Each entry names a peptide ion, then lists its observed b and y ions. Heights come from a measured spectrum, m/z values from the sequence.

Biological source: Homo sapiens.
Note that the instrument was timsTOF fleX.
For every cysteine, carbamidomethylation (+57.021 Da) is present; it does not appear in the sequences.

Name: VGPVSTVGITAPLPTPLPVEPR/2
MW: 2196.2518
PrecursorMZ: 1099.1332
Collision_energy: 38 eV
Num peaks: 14
272.172 50 y2
401.214 62 y3
597.336 100 y5
640.366 46 b7
697.388 46 b8
807.472 49 y7
810.472 70 b9
911.520 58 b10
982.557 43 b11
1005.573 26 y9
1192.694 38 b13
1215.710 23 y11
1286.747 44 y12
1387.794 35 y13

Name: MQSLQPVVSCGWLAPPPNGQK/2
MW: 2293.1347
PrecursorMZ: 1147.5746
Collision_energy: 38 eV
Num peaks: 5
640.341 69 y6
737.394 100 y7
883.471 40 b8
1107.595 39 y10
1130.533 67 b10

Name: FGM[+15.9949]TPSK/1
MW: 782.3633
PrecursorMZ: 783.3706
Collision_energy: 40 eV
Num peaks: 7
234.145 62 y2
331.198 98 y3
352.133 34 b3
453.180 41 b4
579.281 75 y5
636.302 100 y6
637.265 74 b6

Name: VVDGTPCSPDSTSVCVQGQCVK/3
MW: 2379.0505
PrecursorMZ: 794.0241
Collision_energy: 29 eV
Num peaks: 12
360.179 94 y6++
472.240 43 b5
489.728 78 y8++
591.292 88 y5
719.350 44 y6
729.324 46 b7
818.419 50 y7
826.374 40 y15++
954.916 50 y17++
978.450 100 y8
1115.467 50 b11
1164.550 48 y10

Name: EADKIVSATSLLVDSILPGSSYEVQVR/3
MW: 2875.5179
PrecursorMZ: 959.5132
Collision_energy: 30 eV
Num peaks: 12
274.187 86 y2
402.246 66 y3
561.283 74 y10++
617.825 100 y11++
656.361 23 b6
821.949 56 b16++
878.491 81 b17++
881.473 8 y16++
915.478 68 b9
1121.559 21 y10
1234.643 50 y11
1642.890 9 b16

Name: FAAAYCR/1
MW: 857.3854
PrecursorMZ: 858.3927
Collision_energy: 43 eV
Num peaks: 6
290.150 67 b3
498.213 100 y3
569.250 42 y4
640.287 43 y5
684.281 85 b6
711.324 39 y6

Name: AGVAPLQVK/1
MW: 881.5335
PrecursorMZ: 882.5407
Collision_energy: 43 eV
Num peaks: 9
246.181 51 y2
374.240 56 y3
487.324 35 y4
509.308 48 b6
584.377 100 y5
637.367 49 b7
655.414 39 y6
736.435 44 b8
754.482 14 y7

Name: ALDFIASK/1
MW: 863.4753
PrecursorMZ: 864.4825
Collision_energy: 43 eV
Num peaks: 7
305.182 86 y3
418.266 66 y4
447.224 95 b4
560.308 53 b5
565.334 58 y5
631.345 100 b6
718.377 52 b7

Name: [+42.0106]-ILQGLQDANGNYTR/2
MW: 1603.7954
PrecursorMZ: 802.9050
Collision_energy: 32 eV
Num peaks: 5
439.230 100 y3
610.294 75 y5
795.374 75 y7
995.516 36 b9
1151.544 56 y10

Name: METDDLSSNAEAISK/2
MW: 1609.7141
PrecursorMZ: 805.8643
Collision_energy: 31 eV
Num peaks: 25
234.145 19 y2
261.090 25 b2
347.229 16 y3
362.138 15 b3
418.266 26 y4
477.165 40 b4
547.309 30 y5
592.192 69 b5
618.346 29 y6
705.276 82 b6
732.389 16 y7
792.308 18 b7
819.421 61 y8
879.340 11 b8
906.453 100 y9
993.383 19 b9
1019.537 27 y10
1064.420 21 b10
1134.564 13 y11
1193.463 12 b11
1249.591 30 y12
1264.500 17 b12
1350.638 28 y13
1377.584 2 b13
1464.616 13 b14